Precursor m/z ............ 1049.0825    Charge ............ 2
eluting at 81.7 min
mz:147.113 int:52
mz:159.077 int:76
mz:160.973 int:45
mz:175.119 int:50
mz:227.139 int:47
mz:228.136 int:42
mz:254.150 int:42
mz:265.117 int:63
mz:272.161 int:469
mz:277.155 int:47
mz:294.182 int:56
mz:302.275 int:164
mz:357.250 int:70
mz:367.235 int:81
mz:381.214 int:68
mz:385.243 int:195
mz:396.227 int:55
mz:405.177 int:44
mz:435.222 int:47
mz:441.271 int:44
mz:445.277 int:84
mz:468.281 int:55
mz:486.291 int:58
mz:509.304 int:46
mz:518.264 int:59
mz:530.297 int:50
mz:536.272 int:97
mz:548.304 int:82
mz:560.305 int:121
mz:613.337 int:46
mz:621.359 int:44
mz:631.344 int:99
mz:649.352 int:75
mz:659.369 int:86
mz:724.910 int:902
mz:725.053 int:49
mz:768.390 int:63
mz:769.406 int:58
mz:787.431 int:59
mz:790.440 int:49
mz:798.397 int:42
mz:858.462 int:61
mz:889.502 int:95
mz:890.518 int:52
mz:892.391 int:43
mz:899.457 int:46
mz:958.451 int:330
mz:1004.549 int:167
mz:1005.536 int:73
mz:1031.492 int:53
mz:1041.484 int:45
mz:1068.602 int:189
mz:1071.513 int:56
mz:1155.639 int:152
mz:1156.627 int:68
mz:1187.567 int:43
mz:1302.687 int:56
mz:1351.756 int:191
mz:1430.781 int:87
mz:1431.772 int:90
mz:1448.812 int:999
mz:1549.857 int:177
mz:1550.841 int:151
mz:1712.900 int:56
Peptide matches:
  SALLYTPPVSPLAQVN(deam)GQIK (confidence 0.98)
Modifications: deamidation on N16 | Formula: C96H157N23O29 | Calculated monoisotopic mass: 2096.1518 Da | Intensity explained: 68% | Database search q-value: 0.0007 | Source protein: AMP-dependent synthetase/ligase domain-containing protein (Esi_0048_0008, D7G2J8) | Location: 216-235 | Organism: Ectocarpus siliculosus | Neutral mass: 2096.150 Da | Order not shown by the fragments: S1-A2, P8-V9, P11-L12, G17-I19
Interpreted peaks:
y1 147.11
y4 445.28
y5 560.31
y6 659.37
y7 787.43
y8 858.46
y10 1068.60
y11 1155.64
y13 1351.76
y14 1448.81
y14++ 724.91
y15 1549.86
y16 1712.90
b2 159.08
b3 272.16
b4 385.24
b5 548.30
b6 649.35
y14-H2O 1430.78
y14-NH3 1431.77
b3-H2O 254.15
b4-H2O 367.24
b5-H2O 530.30
b6-H2O 631.34
a4 357.25
a6 621.36
internal QV 228.14
internal YT 265.12
internal LY 277.16
internal PPV 294.18
internal PPVS 381.21
internal PLAQV 509.30

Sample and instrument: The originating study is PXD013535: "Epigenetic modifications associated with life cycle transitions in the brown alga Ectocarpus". Species of origin: Ectocarpus siliculosus. Conditions of this sample: strain: Ec32; material: histones from isolated nuclei; extract: acid-extracted histones, SDS-PAGE gel band, protease digest. Cleaved with trypsin. MS/MS on Q Exactive HF-X, fragmentation by HCD.